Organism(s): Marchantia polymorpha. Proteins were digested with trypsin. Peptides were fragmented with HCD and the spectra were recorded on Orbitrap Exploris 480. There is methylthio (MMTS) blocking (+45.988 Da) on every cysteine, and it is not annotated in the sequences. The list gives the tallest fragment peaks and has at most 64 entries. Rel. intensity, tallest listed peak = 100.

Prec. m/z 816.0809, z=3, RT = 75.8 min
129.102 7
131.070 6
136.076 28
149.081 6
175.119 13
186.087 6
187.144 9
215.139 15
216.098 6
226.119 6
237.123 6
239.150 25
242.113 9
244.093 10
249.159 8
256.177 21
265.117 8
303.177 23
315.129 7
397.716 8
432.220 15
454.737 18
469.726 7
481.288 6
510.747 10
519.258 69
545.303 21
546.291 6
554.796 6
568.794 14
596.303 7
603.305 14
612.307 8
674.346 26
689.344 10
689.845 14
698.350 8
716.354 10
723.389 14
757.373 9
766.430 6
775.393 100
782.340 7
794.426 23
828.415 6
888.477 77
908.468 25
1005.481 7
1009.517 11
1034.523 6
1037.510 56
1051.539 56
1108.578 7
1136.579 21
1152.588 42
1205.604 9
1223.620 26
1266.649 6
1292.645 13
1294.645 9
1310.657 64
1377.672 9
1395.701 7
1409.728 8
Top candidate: VRPQGGQANEVSATYITELEQR - firm
Mods: none | Formula: C103H168N32O37 | Calculated monoisotopic mass: 2445.2248 Da | Mass error: -1.6 ppm | Share of listed intensity explained: 91% | Cleavages seen: 17 of 21 | Taxon: Marchantia polymorpha | Stretches of unproven order: V1-R2, P3-Q4, G5-Q7
Identified fragments: 136.08 -> immonium Y | 175.12 -> y1 | 186.09 -> QG internal | 187.14 -> IT-CO internal | 215.14 -> IT internal | 216.10 -> NE-CO internal | 226.12 -> PQ internal | 237.12 -> TY-CO internal | 239.15 -> b2-NH3 | 244.09 -> NE internal | 256.18 -> b2 | 265.12 -> TY internal | 303.18 -> y2 | 315.13 -> ANE internal | 397.72 -> b8++ | 432.22 -> y3 | 454.74 -> b9++ | 481.29 -> b4 | 510.75 -> b10-NH3++ | 519.26 -> b10++ | 545.30 -> y4 | 568.79 -> b11++ | 603.31 -> b12-H2O++ | 612.31 -> b12++ | 674.35 -> y5 | 689.34 -> b14-H2O++ | 689.85 -> b14-H2O++ iso1 | 698.35 -> b14++ | 723.39 -> b7 | 766.43 -> a8 | 775.39 -> y6 | 794.43 -> b8 | 888.48 -> y7 | 908.47 -> b9 | 1009.52 -> a10 | 1034.52 -> y8-NH3 | 1037.51 -> b10 | 1051.54 -> y8 | 1108.58 -> a11 | 1136.58 -> b11 | 1152.59 -> y9 | 1205.60 -> b12-H2O | 1223.62 -> b12 | 1266.65 -> a13 | 1292.65 -> y11-H2O | 1294.65 -> b13 | 1310.66 -> y11 | 1377.67 -> b14-H2O | 1395.70 -> b14 | 1409.73 -> y12